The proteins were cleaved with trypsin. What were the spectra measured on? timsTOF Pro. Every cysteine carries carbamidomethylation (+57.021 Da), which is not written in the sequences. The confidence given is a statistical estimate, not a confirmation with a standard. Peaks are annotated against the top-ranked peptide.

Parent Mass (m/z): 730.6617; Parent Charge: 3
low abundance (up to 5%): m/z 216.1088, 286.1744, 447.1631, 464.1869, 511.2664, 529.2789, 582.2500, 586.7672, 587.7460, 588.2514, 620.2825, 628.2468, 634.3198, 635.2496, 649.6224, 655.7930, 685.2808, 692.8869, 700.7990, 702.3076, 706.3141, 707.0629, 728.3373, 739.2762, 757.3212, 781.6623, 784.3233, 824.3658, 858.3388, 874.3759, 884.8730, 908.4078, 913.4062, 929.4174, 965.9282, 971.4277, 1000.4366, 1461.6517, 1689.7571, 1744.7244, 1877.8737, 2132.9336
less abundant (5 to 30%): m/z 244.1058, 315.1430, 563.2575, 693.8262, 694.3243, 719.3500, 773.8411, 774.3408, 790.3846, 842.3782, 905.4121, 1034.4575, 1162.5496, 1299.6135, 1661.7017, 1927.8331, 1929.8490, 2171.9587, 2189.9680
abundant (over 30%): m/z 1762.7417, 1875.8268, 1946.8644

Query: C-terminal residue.
Residue: arginine (R).

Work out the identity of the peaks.
464.1869: y3
563.2575: y4
719.3500: y6
790.3846: y7
905.4121: y8
1034.4575: y9
1162.5496: y10
1299.6135: y11
693.8262: y12^2
773.8411: y13^2
1661.7017: y14
1762.7417: y15
1875.8268: y16
1946.8644: y17
649.6224: y17^3
2132.9336: y18
244.1058: b2
315.1430: b3
529.2789: b5
700.7990: b12^2
447.1631: y3-NH3
1744.7244: y15-H2O
929.4174: y16-H2O^2
1929.8490: y17-NH3
511.2664: b5-H2O
216.1088: a2
2189.9680: p
286.1744: int ALT
694.3243: y12^2 M+1
774.3408: y13^2 M+1

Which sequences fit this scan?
{"GWALTDCSHKEDAGVVCER": "high, 99%"}